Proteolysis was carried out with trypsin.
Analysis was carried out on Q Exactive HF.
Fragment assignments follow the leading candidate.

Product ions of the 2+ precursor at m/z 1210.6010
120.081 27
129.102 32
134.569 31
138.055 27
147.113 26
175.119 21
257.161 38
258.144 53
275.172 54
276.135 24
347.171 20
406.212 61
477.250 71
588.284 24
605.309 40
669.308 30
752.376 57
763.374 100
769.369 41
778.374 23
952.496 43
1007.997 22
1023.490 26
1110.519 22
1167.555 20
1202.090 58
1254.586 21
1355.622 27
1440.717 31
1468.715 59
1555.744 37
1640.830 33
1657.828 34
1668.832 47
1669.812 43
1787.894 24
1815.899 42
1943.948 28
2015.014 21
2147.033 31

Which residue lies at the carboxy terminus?
The residue is lysine (K).

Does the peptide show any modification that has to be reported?
No, none to report.

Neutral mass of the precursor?
2419.187 Da [(m/z − 1.00728) × 2].

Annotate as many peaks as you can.
b7	763.374
y4	477.250
y3	406.212
b14	1468.715
parent-NH3 2+	1202.090
y6	752.376
y2	275.172
y2-NH3	258.144
b16	1668.832
y8	952.496
b17	1815.899
b15-H2O 2+	769.369
y5	605.309
y2-H2O	257.161
b15	1555.744
y15	1657.828
a16	1640.830
y1-H2O	129.102
a14	1440.717
b13-H2O 2+	669.308
b18	1943.948
b13	1355.622
immonium F	120.081
b9	1023.490
y1	147.113
a17	1787.894
internal-FQ	276.135
y5-NH3	588.284
b15 2+	778.374
b10	1110.519
b19 2+	1007.997
b12	1254.586
internal-FQA	347.171
b11	1167.555

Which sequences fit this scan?
AVTGYRDPYSGSTISLFQAMQK
How sure: 99%